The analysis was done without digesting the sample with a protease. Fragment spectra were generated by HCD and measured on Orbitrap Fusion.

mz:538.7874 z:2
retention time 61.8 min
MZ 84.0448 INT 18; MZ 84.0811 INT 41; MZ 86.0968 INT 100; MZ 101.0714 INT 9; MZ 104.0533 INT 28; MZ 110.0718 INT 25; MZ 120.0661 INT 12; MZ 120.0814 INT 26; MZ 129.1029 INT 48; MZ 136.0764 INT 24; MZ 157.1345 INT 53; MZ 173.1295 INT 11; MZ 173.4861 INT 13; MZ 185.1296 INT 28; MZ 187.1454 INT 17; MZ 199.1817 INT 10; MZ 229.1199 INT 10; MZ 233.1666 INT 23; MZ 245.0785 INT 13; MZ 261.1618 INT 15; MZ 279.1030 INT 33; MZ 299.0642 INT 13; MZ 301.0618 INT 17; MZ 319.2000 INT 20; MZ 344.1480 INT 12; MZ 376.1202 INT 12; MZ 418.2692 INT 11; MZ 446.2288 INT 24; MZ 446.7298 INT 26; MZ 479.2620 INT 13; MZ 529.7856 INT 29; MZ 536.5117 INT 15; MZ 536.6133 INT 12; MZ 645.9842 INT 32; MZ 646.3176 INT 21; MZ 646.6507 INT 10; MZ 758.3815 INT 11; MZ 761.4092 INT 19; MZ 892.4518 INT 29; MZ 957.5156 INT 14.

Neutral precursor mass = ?
A neutral mass of 1075.560 Da follows from (m/z − 1.00728) × 2.

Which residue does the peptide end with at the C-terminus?
That is threonine (T).

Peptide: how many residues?
Residues: 10.

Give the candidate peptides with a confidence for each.
1) ALMDEVVKAT, probability 0.99

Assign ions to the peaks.
86.10 imm(L/I), 157.13 a2, 84.08 imm(K-NH3), 529.79 precursor-H2O^2+, 892.45 y8, 185.13 b2, 104.05 imm(M), 446.73 y8^2+, 319.20 y3, 761.41 y7, 84.04 imm(E-H2O), 957.52 b9, 479.26 b9^2+, 245.08 internal DE, 376.12 internal MDE, 344.15 internal DEV, 120.07 y1, 758.38 b7, 418.27 y4, 229.12 internal EV

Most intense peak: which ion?
m/z 86.0968 is labelled imm(L/I), which refers to the immonium ion of leucine or isoleucine.

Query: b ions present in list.
b2, b7 and b9.